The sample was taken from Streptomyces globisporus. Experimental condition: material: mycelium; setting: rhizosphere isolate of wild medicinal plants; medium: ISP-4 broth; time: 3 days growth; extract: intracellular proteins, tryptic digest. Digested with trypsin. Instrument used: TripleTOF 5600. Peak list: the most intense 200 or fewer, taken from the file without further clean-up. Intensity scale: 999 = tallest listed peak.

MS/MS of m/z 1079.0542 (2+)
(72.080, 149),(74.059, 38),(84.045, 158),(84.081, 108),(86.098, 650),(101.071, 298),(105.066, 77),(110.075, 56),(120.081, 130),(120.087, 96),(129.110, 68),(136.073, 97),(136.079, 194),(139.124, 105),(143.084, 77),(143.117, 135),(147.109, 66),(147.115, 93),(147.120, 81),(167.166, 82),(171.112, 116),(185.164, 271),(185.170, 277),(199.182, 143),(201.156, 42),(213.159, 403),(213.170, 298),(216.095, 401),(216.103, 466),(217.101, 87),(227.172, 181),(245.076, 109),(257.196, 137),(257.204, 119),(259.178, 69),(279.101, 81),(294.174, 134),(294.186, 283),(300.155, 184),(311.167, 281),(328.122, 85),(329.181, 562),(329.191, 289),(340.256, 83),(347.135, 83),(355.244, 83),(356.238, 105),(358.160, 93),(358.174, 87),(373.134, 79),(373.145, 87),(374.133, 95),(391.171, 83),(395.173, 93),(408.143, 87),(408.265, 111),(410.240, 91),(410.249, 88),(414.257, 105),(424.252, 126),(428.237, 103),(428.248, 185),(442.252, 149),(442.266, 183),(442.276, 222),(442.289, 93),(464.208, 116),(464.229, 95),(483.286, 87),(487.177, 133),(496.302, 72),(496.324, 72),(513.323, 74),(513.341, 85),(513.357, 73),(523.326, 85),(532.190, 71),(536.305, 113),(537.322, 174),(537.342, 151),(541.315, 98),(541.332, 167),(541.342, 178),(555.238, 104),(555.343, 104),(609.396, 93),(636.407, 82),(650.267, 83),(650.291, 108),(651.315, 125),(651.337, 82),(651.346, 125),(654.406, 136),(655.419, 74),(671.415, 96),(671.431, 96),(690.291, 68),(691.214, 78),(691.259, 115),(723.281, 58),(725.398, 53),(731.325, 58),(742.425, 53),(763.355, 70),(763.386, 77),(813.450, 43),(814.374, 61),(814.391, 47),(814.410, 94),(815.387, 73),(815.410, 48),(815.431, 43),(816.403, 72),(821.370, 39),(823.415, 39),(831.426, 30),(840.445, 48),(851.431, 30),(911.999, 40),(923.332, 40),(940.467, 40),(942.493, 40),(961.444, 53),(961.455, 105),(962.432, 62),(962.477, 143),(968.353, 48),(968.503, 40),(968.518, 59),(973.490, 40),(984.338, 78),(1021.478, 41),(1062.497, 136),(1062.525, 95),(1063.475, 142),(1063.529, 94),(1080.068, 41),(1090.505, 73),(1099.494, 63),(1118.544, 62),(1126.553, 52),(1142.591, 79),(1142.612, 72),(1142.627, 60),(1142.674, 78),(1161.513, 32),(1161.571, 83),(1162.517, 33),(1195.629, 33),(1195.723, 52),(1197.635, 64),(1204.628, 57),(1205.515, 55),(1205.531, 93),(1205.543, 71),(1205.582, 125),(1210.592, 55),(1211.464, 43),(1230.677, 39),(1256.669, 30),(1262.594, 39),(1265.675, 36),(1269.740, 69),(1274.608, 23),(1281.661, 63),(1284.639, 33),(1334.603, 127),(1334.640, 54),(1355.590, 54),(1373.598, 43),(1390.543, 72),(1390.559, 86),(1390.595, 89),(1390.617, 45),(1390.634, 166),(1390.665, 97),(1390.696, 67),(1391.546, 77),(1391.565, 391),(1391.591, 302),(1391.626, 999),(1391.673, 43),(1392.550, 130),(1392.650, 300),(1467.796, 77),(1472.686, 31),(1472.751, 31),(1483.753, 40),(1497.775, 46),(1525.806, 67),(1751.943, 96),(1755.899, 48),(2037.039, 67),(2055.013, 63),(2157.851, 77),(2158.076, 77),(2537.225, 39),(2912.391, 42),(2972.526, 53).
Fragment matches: 86.098 immonium L/I; 329.181 internal-LSQ; 213.159 b2; 101.071 immonium Q; 294.186 y2; 185.164 a2; 428.248 b4; 300.155 internal-LGE; 442.266 internal-LSQL; 541.332 b5; 1390.634 y11; 84.045 immonium E-H2O; 72.080 immonium V; 654.406 b6; 120.081 immonium F; 536.305 y4; 84.081 immonium K-NH3; 961.455 y7; 136.073 immonium Y; 814.410 y6; 358.160 internal-DEI; 147.115 y1; 410.240 b4-H2O; 523.326 b5-H2O; 513.341 a5; 340.256 internal-LLL; 651.337 y5; 636.407 b6-H2O; 373.134 internal-ENE; 1090.505 y8; 815.410 y6+i; 1373.598 y11-NH3
Suggested sequence: VLSQLLLGENEFYDEIFK
Match confidence: 99%
PTMs: none | Theoretical neutral mass: 2156.1041 Da | Error: -4.8 ppm | Explained intensity: 25% | Bonds covered: 12 of 17 | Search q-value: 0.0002 | Observed mass: 2156.094 Da | Residues the ladder does not order: V1-L2, S3-Q4, G8-N10, E15-I16